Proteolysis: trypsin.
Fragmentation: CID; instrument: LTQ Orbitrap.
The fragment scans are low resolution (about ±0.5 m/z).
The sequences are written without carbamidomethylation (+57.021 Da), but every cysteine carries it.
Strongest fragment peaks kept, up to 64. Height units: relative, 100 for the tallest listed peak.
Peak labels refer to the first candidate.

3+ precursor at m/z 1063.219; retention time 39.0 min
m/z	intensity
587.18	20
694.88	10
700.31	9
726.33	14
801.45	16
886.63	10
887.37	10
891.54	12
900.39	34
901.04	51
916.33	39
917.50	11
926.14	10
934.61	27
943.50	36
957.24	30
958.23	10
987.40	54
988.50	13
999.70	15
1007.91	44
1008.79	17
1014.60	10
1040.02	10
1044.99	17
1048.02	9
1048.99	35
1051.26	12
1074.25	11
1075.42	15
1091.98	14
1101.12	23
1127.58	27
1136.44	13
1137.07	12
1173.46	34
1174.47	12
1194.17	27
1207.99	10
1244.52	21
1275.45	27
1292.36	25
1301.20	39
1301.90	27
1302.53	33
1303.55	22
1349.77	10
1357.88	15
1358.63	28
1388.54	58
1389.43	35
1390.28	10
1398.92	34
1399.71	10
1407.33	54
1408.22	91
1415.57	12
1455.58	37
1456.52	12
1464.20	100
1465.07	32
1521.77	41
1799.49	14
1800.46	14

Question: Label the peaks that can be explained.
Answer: {"y5+": 587.18, "b13++": 694.88, "y6+": 700.31, "y15++ or y7+": 801.45, "b17++": 887.37, "y17-H2O++": 891.54, "y17++": 900.39, "y8+": 916.33, "y8+ 13C": 917.50, "b18++": 943.50, "y18++": 957.24, "y9+": 987.40, "y9+ 13C": 988.50, "b19++": 1007.91, "y19++": 1014.60, "b21-H2O++": 1091.98, "b21++": 1101.12, "b22-H2O++": 1127.58, "b22++": 1136.44, "y11+": 1173.46, "y11+ 13C": 1174.47, "b23++": 1194.17, "y23++": 1207.99, "b24++": 1244.52, "b12+": 1275.45, "b25++": 1301.20, "y12+": 1302.53, "y12+ 13C": 1303.55, "b26++": 1357.88, "b13+": 1388.54, "b13+ 13C": 1389.43, "b27++": 1407.33, "y13+": 1415.57, "b28++": 1464.20}

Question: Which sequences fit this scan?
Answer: LKTDTVDTTNADLPTGEIEVSADTLNVINK
Confidence in the match: high

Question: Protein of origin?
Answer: Aspartate--tRNA(Asp/Asn) ligase (aspS, B2UKU7), residues 83 to 112.